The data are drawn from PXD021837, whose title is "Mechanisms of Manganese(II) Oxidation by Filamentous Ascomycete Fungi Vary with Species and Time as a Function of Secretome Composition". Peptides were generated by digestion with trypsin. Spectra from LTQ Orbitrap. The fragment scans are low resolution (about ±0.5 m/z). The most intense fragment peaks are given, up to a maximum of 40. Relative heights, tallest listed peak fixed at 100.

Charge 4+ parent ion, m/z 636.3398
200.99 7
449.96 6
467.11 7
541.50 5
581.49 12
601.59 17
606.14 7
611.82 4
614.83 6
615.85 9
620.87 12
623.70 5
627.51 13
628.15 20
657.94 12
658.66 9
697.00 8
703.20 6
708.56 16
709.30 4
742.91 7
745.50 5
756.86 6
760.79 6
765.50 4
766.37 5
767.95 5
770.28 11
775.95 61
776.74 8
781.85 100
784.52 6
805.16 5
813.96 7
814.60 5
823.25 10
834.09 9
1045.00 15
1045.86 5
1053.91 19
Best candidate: SIVHPSYNS[+27.9949]NTLNNDIMLIKLK, favoured; or SIVHPSYNSNT[+27.9949]LNNDIMLIKLK, outside chance
The fragments leave the site open.
Annotated peaks for the first candidate:
200.99 7 b2
449.96 6 ?
467.11 7 ?
541.50 5 ?
581.49 12 ?
601.59 17 y10^2
606.14 7 ?
611.82 4 ?
614.83 6 b11^2
615.85 9 ?
620.87 12 ?
623.70 5 ?
627.51 13 ?
628.15 20 ?
657.94 12 y11^2
658.66 9 ?
697.00 8 ?
703.20 6 ?
708.56 16 y12^2
709.30 4 ?
742.91 7 ?
745.50 5 y6
756.86 6 ?
760.79 6 ?
765.50 4 y13^2
766.37 5 b7-H2O
767.95 5 ?
770.28 11 ?
775.95 61 ?
776.74 8 ?
781.85 100 y20^3
784.52 6 ?
805.16 5 ?
813.96 7 y14-H2O^2
814.60 5 ?
823.25 10 y14^2
834.09 9 ?
1045.00 15 y18-NH3^2 or y18-H2O^2
1045.86 5 ?
1053.91 19 y18^2